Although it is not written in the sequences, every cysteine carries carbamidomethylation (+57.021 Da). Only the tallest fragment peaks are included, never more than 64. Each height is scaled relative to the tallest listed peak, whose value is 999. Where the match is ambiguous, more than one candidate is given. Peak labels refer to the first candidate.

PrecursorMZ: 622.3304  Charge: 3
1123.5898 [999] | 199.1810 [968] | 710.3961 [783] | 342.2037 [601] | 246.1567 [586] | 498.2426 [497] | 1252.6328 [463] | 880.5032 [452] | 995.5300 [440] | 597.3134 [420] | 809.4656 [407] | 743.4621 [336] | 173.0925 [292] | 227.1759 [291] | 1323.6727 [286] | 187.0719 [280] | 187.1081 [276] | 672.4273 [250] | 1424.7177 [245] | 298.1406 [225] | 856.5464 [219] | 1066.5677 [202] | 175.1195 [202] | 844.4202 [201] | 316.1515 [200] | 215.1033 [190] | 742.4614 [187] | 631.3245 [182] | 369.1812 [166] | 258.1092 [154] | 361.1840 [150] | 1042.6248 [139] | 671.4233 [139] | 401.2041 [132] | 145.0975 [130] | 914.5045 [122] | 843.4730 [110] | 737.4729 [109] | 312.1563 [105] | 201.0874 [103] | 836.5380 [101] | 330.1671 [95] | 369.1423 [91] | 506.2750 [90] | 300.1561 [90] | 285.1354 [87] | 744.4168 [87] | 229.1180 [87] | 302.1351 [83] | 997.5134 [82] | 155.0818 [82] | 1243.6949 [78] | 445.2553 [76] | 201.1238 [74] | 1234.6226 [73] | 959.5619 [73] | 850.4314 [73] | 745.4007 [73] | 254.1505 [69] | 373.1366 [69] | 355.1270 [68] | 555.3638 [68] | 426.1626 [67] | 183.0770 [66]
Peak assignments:
175.1195 → y1 +R
246.1567 → y2 +A
361.1840 → y3 +D
498.2426 → y4 +H
597.3134 → y5 +V
710.3961 → y6 +L
809.4656 → y7 +V
880.5032 → y8 +A
995.5300 → y9 +D
1066.5677 → y10 +A
1123.5898 → y11 +G
1252.6328 → y12 +E
1323.6727 → y13 +A
1424.7177 → y14 +T
227.1759 → b2 +II
342.2037 → b3 +D
1234.6226 → y12-H2O
199.1810 → a2
145.0975 → int TA-CO
155.0818 → int TA-H2O
173.0925 → int TA
183.0770 → int AE-H2O
187.0719 → int EG
187.1081 → int DV-CO
201.0874 → int AE
201.1238 → int VT
215.1033 → int DV
229.1180 → int ID
258.1092 → int AEG
298.1406 → int DVT-H2O
302.1351 → int TAE
316.1515 → int DVT
373.1366 → int EGAD
401.2041 → int VTAE
ID: IIDVTAEGADAVLVHDAR (99%)
Elemental formula: C80H133N23O28 | Monoisotopic mass: 1863.9690 Da | Precursor mass error: +0.2 ppm | Cleavages seen: 16 of 17 | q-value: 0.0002 | Species: Streptomyces rimosus | Measured neutral mass: 1863.969 Da | Order taken from the database: none

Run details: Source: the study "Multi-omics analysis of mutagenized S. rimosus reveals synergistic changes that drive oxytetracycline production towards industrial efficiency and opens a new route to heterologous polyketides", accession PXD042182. The sample comes from Streptomyces rimosus subsp. rimosus. Sample conditions: material: cells. Digestion of the proteins employed trypsin. The spectra were recorded on Q Exactive HF. The software merged each recognised isotope cluster into one peak at charge 1.